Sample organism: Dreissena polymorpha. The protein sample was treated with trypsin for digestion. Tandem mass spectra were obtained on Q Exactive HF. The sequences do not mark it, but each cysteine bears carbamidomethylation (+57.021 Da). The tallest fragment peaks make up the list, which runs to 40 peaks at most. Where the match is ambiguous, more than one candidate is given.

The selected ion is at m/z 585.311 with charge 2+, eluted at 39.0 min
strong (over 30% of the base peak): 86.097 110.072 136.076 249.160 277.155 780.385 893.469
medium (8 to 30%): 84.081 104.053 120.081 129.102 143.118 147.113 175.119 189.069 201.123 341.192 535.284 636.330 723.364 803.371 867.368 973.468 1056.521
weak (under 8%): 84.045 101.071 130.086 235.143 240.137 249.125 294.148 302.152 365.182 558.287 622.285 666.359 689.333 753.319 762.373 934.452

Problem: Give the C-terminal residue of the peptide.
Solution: Arginine (R)

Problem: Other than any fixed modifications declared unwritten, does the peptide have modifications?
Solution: No, none.

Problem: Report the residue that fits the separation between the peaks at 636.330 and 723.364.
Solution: It works out to 87.034, which fits serine (S) (residue mass 87.032).

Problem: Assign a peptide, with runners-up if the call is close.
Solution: LYLGSTGTTTR
Estimated confidence: firm, 99%

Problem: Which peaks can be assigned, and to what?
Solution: y1 = 175.119; y5 = 535.284; y6 = 636.330; y7 = 723.364; y8 = 780.385; y9 = 893.469; b2 = 277.155; y8-H2O = 762.373; a2 = 249.160; imm. L/I = 86.097; imm. Y = 136.076

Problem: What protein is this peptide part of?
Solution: F5/8 type C domain-containing protein (DPMN_003957, A0A9D4MPW6), residues 1748 to 1758.

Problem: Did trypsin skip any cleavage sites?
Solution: None were missed.

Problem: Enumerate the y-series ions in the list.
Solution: y1, y5, y6, y7, y8 and y9.